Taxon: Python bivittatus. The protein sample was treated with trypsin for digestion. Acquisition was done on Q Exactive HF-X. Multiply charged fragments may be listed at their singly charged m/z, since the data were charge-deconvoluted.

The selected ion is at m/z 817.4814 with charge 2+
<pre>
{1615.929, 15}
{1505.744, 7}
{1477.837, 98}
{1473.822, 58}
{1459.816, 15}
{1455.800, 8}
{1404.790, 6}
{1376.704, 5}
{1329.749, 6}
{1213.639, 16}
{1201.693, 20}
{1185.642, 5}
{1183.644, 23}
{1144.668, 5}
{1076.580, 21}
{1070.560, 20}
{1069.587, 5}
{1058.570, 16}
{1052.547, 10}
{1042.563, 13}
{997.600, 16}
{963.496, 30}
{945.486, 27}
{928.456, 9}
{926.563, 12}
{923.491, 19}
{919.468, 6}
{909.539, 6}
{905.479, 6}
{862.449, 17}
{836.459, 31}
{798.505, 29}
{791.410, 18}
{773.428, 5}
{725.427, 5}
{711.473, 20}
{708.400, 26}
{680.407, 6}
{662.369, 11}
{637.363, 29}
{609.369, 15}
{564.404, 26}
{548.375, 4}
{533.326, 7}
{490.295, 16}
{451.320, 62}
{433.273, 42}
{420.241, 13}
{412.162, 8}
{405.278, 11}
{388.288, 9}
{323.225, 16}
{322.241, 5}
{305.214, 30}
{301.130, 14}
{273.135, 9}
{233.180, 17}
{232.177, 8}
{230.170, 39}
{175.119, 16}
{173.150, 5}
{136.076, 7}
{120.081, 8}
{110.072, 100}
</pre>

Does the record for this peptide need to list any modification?
Yes. Present: a TMTpro tag on the N-terminus and a TMTpro tag on K9.

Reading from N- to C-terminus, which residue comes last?
K = lysine.

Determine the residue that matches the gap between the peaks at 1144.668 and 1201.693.
The match is glycine (G): gap 57.025, residue mass 57.021.

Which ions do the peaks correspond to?
451.320 y1 +K(tmtpro); 564.404 y2 +L; 711.473 y3 +F; 798.505 y4 +S; 926.563 y5 +Q; 997.600 y6 +A; 1144.668 y7 +F; 1201.693 y8 +G; 433.273 b1 +(tmtpro)-Q; 490.295 b2 +G; 637.363 b3 +F; 708.400 b4 +A; 836.459 b5 +Q; 923.491 b6 +S; 1070.560 b7 +F; 1183.644 b8 +L; 909.539 y5-17; 905.479 b6-18; 1052.547 b7-18; 405.278 a1; 609.369 a3; 680.407 a4; 1042.563 a7; 120.081 immonium F; 305.214 whole tag

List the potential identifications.
(tmtpro)-QGFAQSFLK(tmtpro) [99%]

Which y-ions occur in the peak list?
y1, y2, y3, y4, y5, y6, y7 and y8.

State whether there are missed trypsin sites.
No missed cleavages.

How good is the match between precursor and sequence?
Calculated m/z: 817.4815; error: -0.1 ppm.

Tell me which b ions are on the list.
b1, b2, b3, b4, b5, b6, b7 and b8.